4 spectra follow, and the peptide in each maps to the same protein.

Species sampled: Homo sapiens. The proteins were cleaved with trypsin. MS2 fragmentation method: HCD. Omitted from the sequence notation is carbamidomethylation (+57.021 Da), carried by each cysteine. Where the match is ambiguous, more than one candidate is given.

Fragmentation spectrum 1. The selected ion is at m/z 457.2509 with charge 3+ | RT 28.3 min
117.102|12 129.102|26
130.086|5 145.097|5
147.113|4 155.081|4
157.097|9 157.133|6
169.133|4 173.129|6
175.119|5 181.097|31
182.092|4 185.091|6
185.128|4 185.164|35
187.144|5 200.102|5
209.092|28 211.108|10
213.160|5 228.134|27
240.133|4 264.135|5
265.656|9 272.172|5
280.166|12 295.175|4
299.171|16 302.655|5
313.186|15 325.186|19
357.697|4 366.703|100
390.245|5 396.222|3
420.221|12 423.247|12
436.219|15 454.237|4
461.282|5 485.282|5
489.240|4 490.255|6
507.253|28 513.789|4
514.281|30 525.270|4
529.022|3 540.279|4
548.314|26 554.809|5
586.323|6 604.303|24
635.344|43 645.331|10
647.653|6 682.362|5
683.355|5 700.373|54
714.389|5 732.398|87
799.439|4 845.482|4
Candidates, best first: {"EPVQALPSSASRK": 0.99}
Peak assignments:
366.703 y(7)^2
732.398 y(7)
635.344 y(6)
514.281 y(10)-NH3^2
209.092 b(2)-H2O
507.253 b(5)-H2O
228.134 int(VQ)
129.102 y(1)-H2O
548.314 y(5)
325.186 int(PVQ)
299.171 int(VQA)
313.186 int(QAL)
436.219 b(4)-H2O
423.247 y(8)^2
265.656 y(5)-H2O^2
157.097 int(PS-CO)
185.091 int(PS)
157.133 int(AL-CO)
200.102 int(QA)
714.389 y(7)-H2O
461.282 y(4)
130.086 y(1)-NH3
390.245 y(3)
357.697 y(7)-H2O^2
513.789 y(10)-H2O^2
147.113 y(1)
525.270 b(5)
845.482 y(8)
185.128 int(AL)
396.222 int(PVQA)

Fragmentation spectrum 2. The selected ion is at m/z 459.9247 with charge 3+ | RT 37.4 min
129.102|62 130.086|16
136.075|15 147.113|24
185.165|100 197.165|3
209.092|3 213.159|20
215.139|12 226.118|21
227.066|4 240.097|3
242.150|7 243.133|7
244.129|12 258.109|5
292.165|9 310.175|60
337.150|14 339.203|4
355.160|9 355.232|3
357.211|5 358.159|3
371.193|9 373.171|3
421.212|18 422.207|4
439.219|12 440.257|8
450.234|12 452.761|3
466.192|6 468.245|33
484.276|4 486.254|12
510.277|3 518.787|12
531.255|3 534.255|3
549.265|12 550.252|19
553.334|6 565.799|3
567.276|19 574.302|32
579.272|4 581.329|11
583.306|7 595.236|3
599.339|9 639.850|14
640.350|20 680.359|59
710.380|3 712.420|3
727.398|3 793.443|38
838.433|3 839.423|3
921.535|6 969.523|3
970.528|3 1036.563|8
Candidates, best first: {"VLEDKIIQEYK": 0.99}
Peak assignments:
185.165 a(2)
129.102 y(1)-H2O
310.175 y(2)
680.359 y(5)
793.443 y(6)
574.302 y(9)-H2O^2
147.113 y(1)
640.350 y(10)^2+i
213.159 b(2)
567.276 y(4)
550.252 y(4)-NH3
421.212 y(3)-H2O
130.086 y(1)-NH3
136.075 imm(Y)
639.850 y(10)^2
215.139 int(LE-CO)
244.129 int(DK)
549.265 y(4)-H2O
486.254 int(LEDK)
439.219 y(3)
518.787 y(8)^2
292.165 y(2)-H2O
371.193 int(IQE)
355.160 int(EDK-H2O)
1036.563 y(8)
583.306 y(9)^2
242.150 int(IQ)
243.133 int(LE)
921.535 y(7)
258.109 int(QE)
357.211 int(DKI)
484.276 int(IIQE)
358.159 int(LED)
240.097 int(QE-H2O)
373.171 int(EDK)
534.255 int(IQEY)
510.277 y(8)-NH3^2
355.232 int(IIQ)
452.761 y(7)-NH3^2

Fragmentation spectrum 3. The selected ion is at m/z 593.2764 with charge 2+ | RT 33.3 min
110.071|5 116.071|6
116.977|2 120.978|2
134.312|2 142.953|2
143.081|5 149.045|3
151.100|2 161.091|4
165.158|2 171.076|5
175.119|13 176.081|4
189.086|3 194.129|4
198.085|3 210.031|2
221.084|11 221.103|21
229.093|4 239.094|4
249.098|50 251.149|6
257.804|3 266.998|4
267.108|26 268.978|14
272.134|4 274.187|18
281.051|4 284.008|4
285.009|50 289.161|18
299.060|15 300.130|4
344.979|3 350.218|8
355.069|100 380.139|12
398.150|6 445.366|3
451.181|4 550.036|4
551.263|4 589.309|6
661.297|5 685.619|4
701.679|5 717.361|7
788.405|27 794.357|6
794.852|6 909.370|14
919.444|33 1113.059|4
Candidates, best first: {"EHMAQWEVR": 0.99}
Peak assignments:
249.098 b(2)-H2O
919.444 y(7)
788.405 y(6)
267.108 b(2)
274.187 y(2)
175.119 y(1)
380.139 b(3)-H2O
717.361 y(5)
398.150 b(3)
589.309 y(4)
110.071 imm(H)

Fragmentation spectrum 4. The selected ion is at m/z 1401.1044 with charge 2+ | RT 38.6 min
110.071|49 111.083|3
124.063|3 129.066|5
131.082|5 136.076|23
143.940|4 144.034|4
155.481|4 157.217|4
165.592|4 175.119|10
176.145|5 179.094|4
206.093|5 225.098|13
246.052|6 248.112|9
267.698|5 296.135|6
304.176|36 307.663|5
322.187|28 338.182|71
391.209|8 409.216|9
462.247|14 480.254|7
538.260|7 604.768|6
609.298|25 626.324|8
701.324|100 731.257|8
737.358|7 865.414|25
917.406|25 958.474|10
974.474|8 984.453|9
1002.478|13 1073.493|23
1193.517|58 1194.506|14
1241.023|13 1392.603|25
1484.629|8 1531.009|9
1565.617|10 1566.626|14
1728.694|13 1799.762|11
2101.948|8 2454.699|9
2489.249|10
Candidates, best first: {"AIHSAEQQHAYEQDFETDYAEYR": 0.99}
Peak assignments:
701.324 y(5)
338.182 y(2)
1193.517 y(9)
110.071 imm(H)
304.176 b(3)-H2O
322.187 b(3)
865.414 b(8)
917.406 y(7)
609.298 b(6)
1392.603 p-NH3^2
136.076 imm(Y)
1073.493 b(10)
462.247 b(5)-H2O
1566.626 y(12)+i
1728.694 y(13)
225.098 int(HS)
1002.478 b(9)
1799.762 y(14)
175.119 y(1)
1565.617 y(12)
409.216 b(4)
984.453 b(9)-H2O
974.474 a(9)
391.209 b(4)-H2O
538.260 y(4)
480.254 b(5)
737.358 b(7)
296.135 int(HSA)

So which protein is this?
RNA polymerase II elongation factor ELL3 (ELL3, Q9HB65).

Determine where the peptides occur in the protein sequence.
EHMAQWEVR (182-190), EPVQALPSSASRK (199-211), AIHSAEQQHAYEQDFETDYAEYR (293-315), VLEDKIIQEYK (347-357).

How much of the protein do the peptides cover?
Sequence coverage: 56/397 residues, 14%.